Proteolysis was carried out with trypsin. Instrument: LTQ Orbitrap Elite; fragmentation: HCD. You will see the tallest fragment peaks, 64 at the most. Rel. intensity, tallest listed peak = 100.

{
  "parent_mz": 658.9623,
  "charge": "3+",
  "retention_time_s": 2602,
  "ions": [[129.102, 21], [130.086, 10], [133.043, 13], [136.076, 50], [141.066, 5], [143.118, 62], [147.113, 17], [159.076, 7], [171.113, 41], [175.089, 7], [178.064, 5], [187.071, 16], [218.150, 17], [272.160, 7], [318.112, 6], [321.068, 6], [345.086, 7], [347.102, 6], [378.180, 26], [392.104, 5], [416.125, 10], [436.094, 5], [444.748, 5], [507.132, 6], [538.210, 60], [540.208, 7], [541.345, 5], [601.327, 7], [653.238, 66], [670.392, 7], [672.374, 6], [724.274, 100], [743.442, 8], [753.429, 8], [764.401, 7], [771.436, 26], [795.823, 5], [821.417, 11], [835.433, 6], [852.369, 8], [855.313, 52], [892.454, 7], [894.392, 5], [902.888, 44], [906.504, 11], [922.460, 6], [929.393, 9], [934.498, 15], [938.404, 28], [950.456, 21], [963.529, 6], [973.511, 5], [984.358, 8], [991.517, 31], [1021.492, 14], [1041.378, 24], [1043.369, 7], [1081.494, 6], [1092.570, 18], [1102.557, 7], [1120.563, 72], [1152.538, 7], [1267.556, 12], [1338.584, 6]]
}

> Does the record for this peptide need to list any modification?
Yes, the peptide bears carbamidomethylation on C14 and carbamidomethylation on C15.

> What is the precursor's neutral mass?
1973.865 Da, obtained as 3 × (m/z − 1.00728).

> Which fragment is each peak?
129.102  y1-18
130.086  y1-17
133.043  C(cam) immonium
136.076  Y immonium
143.118  a2
147.113  y1
159.076  internal GE-28
171.113  b2
187.071  internal GE
218.150  y2
272.160  b3
318.112  internal GEM
321.068  internal C(cam)C(cam)
347.102  internal ADC(cam)
378.180  y3
392.104  internal C(cam)C(cam)A
436.094  internal DC(cam)C(cam)
507.132  internal ADC(cam)C(cam)
538.210  y4
541.345  b5
653.238  y5
670.392  b6
724.274  y6
743.442  a7
753.429  b7-18
771.436  b7
795.823  y13^2
852.369  y14^2
855.313  y7
902.888  y15^2
906.504  a8
929.393  y16-18^2
934.498  b8
938.404  y16^2
963.529  a9
973.511  b9-18
984.358  y8
991.517  b9
1041.378  y9
1092.570  a10
1102.557  b10-18
1120.563  b10

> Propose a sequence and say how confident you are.
1) VATLRETYGEMADC(cam)C(cam)AK (confidence 99%)

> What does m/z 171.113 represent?
That's b2 at m/z 171.113, in other words the first 2 residues (VA), charge 1+.

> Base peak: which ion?
m/z 724.274 represents y6, namely the last 6 residues (ADCCAK), charge 1+.

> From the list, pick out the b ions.
b2, b3, b5, b6, b7, b8, b9 and b10.